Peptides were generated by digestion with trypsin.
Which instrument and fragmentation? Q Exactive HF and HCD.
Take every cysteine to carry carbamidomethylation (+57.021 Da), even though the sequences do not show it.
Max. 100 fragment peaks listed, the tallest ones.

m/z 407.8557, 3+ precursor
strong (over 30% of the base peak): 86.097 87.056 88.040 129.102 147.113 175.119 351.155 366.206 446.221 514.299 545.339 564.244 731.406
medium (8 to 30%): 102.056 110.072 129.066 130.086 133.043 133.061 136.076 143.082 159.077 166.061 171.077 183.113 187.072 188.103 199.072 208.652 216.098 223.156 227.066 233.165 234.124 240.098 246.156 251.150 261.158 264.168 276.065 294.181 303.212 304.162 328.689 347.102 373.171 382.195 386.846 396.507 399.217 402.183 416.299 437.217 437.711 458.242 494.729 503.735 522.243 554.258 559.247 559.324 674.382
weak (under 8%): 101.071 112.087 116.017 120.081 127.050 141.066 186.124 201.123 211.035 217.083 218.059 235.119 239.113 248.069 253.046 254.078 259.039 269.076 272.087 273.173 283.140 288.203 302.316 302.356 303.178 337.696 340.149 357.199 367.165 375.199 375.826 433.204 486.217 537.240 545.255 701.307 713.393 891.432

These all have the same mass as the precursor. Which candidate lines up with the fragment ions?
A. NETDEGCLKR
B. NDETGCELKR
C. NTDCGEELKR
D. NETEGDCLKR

The answer is C, NTDCGEELKR.

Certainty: 0.99
Fragment matches:
* 175.119 = y1
* 303.212 = y2
* 416.299 = y3
* 208.652 = y3^2
* 545.339 = y4
* 273.173 = y4^2
* 674.382 = y5
* 337.696 = y5^2
* 731.406 = y6
* 366.206 = y6^2
* 891.432 = y7
* 446.221 = y7^2
* 503.735 = y8^2
* 554.258 = y9^2
* 216.098 = b2
* 264.168 = y4-H2O^2
* 328.689 = y5-H2O^2
* 713.393 = y6-H2O
* 357.199 = y6-H2O^2
* 437.217 = y7-H2O^2
* 437.711 = y7-NH3^2
* 494.729 = y8-H2O^2
* 545.255 = y9-H2O^2
* 199.072 = b2-NH3
* 87.056 = a1
* 188.103 = a2
* 402.183 = precursor-NH3^3
* 347.102 = internal CGE
* 86.097 = Imm-L/I
* 88.040 = Imm-D
* 102.056 = Imm-E
* 112.087 = Imm-R-NH3
* 133.043 = Imm-C(cam)